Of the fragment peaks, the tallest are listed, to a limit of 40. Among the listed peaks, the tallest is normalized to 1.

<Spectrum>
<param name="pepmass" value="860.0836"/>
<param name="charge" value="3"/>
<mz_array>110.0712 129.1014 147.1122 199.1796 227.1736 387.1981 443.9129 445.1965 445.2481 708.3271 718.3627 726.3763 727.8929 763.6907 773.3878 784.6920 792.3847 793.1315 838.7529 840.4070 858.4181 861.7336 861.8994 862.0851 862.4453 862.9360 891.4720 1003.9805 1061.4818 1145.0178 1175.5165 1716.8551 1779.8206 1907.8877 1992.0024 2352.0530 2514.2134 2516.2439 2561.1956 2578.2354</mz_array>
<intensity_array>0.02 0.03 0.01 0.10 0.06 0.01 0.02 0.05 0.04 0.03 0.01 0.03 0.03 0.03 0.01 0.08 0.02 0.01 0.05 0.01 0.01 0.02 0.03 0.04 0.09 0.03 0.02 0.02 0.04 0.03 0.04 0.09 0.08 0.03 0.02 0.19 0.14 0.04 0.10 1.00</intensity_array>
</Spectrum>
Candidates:
1. LITEDVQGKNC(+57.02)LTNFHGM(+15.99)DLTR - 90%
Monoisotopic mass: 2577.2316 Da; Precursor error: -1.0 ppm; Share of listed intensity explained: 62%; Backbone bonds with an ion: 7 of 21; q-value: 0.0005; Measured neutral mass: 2577.229 Da; Order not fixed by the main ion series: T3-E4, K9-H16, G17-R22
Peak identities:
parent: 2578.2354
y20: 2352.0530
a2: 199.1796
y20+++: 784.6920
y15: 1779.8206
b2: 227.1736
y18++: 1061.4818
y14++: 861.8994
y6: 708.3271
y16: 1907.8877
y17++: 1003.9805
H immonium: 110.0712
b15-H2O++: 858.4181

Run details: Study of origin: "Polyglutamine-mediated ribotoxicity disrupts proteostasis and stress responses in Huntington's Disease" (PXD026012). The study covers Homo sapiens and Mus musculus. The study asks how polyglutamine-expanded huntingtin disrupts translation, leading to ribosome pausing, collisions and eIF5A depletion in Huntington's disease models. Proteomics was done on isolated polysomes, including RNase-digested polysomes, and on detergent-resistant aggregate fractions from HD mouse brain and cultured cells. Experimental condition: method: HCD, Orbitrap MS/MS peak list (MaxQuant). Cleavage enzyme: trypsin. Fragment peaks have been charge-reduced to 1+ wherever their charge could be determined.